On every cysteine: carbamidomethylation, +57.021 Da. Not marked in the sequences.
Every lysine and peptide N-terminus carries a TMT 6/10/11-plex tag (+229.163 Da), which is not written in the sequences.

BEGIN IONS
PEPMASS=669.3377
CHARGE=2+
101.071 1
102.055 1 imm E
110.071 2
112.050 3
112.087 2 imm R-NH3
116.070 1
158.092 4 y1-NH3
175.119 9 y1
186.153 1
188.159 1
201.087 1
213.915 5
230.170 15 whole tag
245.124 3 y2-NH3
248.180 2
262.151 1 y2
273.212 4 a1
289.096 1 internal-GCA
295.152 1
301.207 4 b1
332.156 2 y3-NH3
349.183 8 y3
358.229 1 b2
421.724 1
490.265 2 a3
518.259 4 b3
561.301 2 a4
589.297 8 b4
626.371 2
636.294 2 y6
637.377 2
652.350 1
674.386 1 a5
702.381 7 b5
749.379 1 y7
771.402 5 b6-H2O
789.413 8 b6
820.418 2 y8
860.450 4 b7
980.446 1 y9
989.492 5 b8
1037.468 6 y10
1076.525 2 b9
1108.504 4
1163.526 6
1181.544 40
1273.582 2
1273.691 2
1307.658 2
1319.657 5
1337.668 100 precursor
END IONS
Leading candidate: AGCALSAESSR
Assignment confidence: firm
Other contenders: none close
PTMs: only the fixed ones | Error: +0.0 ppm | Intensity explained: 71% | Neutral mass: 1336.661 Da

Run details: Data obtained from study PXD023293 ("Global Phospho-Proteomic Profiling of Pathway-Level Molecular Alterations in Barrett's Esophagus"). The sample derives from Homo sapiens. Conditions of this sample: material: esophageal biopsy; multiplexed: Barrett's esophagus, paired adjacent normal and non-Barrett's control biopsies. The protease here was trypsin. Recorded on Q Exactive HF-X. Multiply charged fragments may be listed at their singly charged m/z, since the data were charge-deconvoluted.